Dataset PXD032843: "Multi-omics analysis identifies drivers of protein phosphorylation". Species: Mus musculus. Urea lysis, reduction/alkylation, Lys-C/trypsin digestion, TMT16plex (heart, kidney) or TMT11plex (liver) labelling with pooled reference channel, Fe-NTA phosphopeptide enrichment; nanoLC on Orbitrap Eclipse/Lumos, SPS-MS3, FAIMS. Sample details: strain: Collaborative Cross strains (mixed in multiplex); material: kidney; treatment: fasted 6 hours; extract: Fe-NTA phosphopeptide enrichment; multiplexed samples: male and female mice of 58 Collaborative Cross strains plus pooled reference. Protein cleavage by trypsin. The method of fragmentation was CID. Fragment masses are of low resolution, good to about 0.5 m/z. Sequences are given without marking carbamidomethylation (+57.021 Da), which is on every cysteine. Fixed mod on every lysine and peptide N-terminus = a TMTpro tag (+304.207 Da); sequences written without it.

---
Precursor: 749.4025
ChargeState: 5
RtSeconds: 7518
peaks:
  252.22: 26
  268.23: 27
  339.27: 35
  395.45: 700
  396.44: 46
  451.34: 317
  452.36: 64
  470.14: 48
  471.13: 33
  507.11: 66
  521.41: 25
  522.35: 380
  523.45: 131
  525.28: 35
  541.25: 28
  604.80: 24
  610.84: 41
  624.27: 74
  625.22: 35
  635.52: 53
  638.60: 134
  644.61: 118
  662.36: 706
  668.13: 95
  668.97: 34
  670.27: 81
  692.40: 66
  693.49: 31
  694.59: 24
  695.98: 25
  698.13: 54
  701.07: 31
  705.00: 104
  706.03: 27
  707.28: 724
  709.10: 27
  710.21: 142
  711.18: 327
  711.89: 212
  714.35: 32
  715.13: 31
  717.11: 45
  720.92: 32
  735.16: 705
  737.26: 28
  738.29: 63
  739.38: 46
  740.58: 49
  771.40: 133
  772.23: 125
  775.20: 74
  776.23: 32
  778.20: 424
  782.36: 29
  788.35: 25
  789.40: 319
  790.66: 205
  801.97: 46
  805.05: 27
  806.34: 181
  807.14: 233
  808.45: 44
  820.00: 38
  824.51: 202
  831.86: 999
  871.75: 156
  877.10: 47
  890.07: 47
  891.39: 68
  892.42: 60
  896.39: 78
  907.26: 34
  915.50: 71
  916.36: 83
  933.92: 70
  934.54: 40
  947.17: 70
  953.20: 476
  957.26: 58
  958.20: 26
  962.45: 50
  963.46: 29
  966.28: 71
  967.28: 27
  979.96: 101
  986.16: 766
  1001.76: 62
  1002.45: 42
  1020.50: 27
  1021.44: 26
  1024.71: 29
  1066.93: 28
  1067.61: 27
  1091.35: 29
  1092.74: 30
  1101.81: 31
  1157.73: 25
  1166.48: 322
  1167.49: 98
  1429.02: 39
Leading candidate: WQRPAS[Phospho]PPPFLPATAEAEPAEGLGVPGLAK
Reliability: high, 98%
Modified residues: phosphorylation on S6
Elemental formula: C157[13C]14H267N38[15N]4O49P
Bonds covered: 9 of 29
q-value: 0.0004
Species: Mus musculus
Precursor neutral mass: 3741.976 Da
Order not shown by the fragments: W1-L11, P12-A15, A17-E18, P19-V25
Peaks accounted for:
831.86  b11(2+)
707.28  y12(2+)
395.45  y5(2+)
522.35  y2
1166.48  b18(2+)
789.40  y5
451.34  y1
807.14  y14(2+)
871.75  y15(2+)
771.40  y13(2+) or y5-18
523.45  y2 13C
692.40  y4
452.36  y1 13C
635.52  y3
1429.02  b25-98(2+)
693.49  y4 13C